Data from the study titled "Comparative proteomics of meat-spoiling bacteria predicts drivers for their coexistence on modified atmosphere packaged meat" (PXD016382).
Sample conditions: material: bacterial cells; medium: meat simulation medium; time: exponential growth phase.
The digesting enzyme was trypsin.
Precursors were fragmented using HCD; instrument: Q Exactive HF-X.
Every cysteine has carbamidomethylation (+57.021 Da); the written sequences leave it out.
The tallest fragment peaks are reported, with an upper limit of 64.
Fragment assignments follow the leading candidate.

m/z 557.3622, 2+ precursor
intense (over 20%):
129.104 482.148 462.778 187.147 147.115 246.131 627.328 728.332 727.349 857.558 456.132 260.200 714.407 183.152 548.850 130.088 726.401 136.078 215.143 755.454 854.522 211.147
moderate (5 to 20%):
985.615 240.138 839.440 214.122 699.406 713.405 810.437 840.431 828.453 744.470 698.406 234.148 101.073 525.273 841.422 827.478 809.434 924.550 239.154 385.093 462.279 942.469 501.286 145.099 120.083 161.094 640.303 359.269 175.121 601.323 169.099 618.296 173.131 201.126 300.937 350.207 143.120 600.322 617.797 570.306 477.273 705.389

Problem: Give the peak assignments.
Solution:
147.12 → y1 +K
260.20 → y2 +L
359.27 → y3 +V
744.47 → y7
857.56 → y8 +L
985.62 → y9 +Q
755.45 → b7
854.52 → b8 +V
129.10 → y1-H2O
130.09 → y1-NH3
239.15 → b2-H2O
240.14 → b2-NH3
548.85 → prec-NH3 2+
101.07 → Imm-Q

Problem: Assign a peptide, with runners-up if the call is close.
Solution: KQLNATVVLK (99%)
Likely interfering peptide: AIRNDGVTLSDYQSK/3 at m/z 556.29, with y2 234.15, y4 525.27, b5 570.31, b6 627.33, y5 640.30, b7 726.40